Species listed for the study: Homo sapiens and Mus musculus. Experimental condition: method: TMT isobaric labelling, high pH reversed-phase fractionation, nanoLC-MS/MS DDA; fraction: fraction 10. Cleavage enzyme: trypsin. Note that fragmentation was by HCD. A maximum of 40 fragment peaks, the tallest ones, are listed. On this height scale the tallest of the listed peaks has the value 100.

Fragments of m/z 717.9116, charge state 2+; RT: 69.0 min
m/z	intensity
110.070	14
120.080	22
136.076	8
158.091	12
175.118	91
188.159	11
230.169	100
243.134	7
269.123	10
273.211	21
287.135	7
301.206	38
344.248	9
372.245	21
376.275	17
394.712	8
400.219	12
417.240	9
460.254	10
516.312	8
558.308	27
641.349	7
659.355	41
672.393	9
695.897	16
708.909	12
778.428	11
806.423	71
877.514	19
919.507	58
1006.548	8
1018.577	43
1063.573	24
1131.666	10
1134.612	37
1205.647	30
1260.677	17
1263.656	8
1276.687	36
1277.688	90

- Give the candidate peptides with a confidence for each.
  [+229.1629]-AAGETFLVLER, probability 99%

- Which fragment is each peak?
  175.118 (y1 +R) | 417.240 (y3 +LE) | 516.312 (y4 +V) | 877.514 (y7 +TFL) | 1006.548 (y8 +E) | 1063.573 (y9 +G) | 1134.612 (y10 +A) | 301.206 (b1 +[+229.1629]-A) | 372.245 (b2 +A) | 558.308 (b4 +GE) | 659.355 (b5 +T) | 806.423 (b6 +F) | 919.507 (b7 +L) | 1018.577 (b8 +V) | 1131.666 (b9 +L) | 158.091 (y1-NH3) | 287.135 (y2-NH3) | 400.219 (y3-NH3) | 641.349 (b5-H2O) | 273.211 (a1) | 344.248 (a2) | 778.428 (a6) | 708.909 (prec-H2O++) | 243.134 (internal LE) | 120.080 (immonium F) | 230.169 (intact tag)

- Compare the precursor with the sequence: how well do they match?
  Referenced to the computed m/z of 717.9113, the error is +0.4 ppm.

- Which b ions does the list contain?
  b1, b2, b4, b5, b6, b7, b8 and b9.

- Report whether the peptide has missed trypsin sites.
  There are none.